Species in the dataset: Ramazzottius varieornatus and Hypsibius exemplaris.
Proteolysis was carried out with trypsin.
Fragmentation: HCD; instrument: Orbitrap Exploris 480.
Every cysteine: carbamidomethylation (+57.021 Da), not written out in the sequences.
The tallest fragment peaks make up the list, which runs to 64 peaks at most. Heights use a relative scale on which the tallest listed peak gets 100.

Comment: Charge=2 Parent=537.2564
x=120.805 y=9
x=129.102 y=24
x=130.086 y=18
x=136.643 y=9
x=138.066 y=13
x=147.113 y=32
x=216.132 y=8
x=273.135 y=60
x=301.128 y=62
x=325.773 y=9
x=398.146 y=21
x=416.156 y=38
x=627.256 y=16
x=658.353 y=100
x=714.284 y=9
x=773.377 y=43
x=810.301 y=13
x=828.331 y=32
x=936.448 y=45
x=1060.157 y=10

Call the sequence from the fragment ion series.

Neutral precursor mass: 1072.498 Da, from m/z 537.2564 at charge 2+.

y series, read from the C-terminus, beginning at water plus a proton (19.018):
y1 147.113: +128.095 = K
y ion 658.353: +511.240 = residues not identified by this step
y ion 773.377: +115.024 = D
y ion 936.448: +163.071 = Y
Taking the last y ion from MH+ leaves 137.06 = H

b series, N-terminal end first, starting from the mass of a proton (1.007):
b2 301.128: +300.121 = a gap that could be H + Y, or N + W
b3 416.156: +115.028 = D
b5 627.256: +211.100 = a gap that could be N + P
b6 714.284: +87.028 = S
b7 828.331: +114.047 = N
MH+ less water exceeds the last b ion by 227.16, corresponding to a gap that could be K + V

Joining the ladders at b 828.331 and y 147.113: 99.07 = V

So far the sequence reads HYD[211.100]SNVK, with masses in place of the unread parts.

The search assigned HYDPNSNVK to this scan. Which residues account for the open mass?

- PN: calculated 211.096, observed 211.100
Calculated mass 1072.494 Da; observed 1072.498 Da.

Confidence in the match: 99%
Peak identities: 658.353 y6, 301.128 b2, 273.135 a2, 936.448 y8, 773.377 y7, 416.156 b3, 147.113 y1, 828.331 b7, 129.102 y1-H2O, 398.146 b3-H2O, 130.086 y1-NH3, 627.256 b5, 714.284 b6